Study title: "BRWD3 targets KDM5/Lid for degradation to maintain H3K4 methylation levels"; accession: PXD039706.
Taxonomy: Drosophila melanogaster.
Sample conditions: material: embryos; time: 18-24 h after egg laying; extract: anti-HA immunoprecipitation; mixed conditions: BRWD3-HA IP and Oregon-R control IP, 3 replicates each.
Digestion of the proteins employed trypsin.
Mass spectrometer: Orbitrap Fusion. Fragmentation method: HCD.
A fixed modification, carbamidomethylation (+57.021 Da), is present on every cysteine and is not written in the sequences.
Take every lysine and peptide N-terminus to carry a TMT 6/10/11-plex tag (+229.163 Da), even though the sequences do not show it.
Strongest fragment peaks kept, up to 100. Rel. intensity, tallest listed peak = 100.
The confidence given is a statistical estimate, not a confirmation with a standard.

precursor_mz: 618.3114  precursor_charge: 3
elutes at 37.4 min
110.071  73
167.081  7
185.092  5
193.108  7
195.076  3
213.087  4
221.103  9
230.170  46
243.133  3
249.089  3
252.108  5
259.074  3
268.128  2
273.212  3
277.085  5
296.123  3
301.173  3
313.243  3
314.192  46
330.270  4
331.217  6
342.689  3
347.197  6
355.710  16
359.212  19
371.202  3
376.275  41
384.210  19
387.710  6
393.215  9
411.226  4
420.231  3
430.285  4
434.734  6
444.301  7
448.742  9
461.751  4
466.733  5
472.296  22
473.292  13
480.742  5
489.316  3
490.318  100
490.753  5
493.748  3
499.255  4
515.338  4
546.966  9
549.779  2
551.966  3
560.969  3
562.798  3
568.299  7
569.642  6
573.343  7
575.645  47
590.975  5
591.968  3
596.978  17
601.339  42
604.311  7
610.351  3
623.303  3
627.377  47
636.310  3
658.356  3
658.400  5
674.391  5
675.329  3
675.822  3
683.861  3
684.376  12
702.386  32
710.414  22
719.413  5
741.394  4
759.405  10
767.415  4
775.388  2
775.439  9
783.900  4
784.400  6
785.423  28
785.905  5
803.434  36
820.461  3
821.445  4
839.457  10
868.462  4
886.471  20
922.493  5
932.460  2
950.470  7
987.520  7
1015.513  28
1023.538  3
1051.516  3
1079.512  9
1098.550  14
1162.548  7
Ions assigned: y1 at 376.275; y2 at 490.318; y3 at 627.377; y3++ at 314.192; y4++ at 387.710; b1 at 359.212; b2 at 472.296; b3 at 601.339; b4 at 702.386; b5 at 803.434; b6 at 950.470; b7 at 1079.512; y2-NH3 at 473.292; y3-NH3 at 610.351; y4-CH4SO at 710.414; y4-CH4SO++ at 355.710; y5-CH4SO at 839.457; b4-H2O at 684.376; b5-H2O at 785.423; b6-CH4SO at 886.471; b6-H2O at 932.460; b7-CH4SO at 1015.513; b8-CH4SO at 1162.548; a1 at 331.217; a2 at 444.301; a3 at 573.343; a4 at 674.391; a5 at 775.439; a7 at 1051.516; p-CH4SO+++ at 596.978; internal IE at 243.133; internal TM[+15.9949] at 249.089; internal HN at 252.108; internal M[+15.9949]E-H2O at 259.074; internal M[+15.9949]E at 277.085; immonium H at 110.071; tag ion at 230.170
Best match: EIETTM[+15.9949]EM[+15.9949]HNK [99%]
Modifications: oxidation on M6 and oxidation on M8; Calculated monoisotopic mass: 1851.9112 Da; Error: +0.6 ppm; Cleavages seen: 10 of 10; Observed mass: 1851.912 Da